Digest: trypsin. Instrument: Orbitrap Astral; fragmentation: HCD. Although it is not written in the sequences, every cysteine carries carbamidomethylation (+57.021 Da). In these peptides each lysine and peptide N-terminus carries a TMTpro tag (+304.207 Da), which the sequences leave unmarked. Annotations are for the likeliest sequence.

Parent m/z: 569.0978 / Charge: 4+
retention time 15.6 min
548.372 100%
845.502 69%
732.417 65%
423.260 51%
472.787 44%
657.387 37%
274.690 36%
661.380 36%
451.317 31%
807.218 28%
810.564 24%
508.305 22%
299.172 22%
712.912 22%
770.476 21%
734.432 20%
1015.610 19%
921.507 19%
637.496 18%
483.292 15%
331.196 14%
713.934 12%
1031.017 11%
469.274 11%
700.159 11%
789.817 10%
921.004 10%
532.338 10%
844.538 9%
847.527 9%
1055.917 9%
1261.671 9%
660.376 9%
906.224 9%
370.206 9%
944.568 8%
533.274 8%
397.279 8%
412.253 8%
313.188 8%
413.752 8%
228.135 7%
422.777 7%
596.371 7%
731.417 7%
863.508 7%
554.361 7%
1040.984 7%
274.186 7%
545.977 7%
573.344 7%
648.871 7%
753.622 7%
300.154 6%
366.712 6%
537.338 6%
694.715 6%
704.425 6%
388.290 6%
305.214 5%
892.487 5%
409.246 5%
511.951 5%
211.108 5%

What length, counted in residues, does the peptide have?
16 amino acid residues.

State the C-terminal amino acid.
K (lysine).

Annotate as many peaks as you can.
451.32,y1
548.37,y2
274.69,y2++
734.43,y4
532.34,b2
661.38,b3
732.42,b4
845.50,b5
944.57,b6
1015.61,b7
704.43,a4
299.17,int(AVQ)
300.15,int(IAD)
370.21,int(AVQA)
412.25,int(VQAI)
305.21,whole tag

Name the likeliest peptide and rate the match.
1. INEAIVAVQAIIADPK 99%

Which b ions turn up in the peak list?
b2, b3, b4, b5, b6 and b7.

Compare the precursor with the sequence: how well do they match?
With a calculated m/z of 569.0986, the error comes to -1.3 ppm.

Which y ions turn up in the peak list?
y1, y2 and y4.

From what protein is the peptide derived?
RNA transcription, translation and transport factor protein (RTRAF, Q9Y224), residues 219 to 234.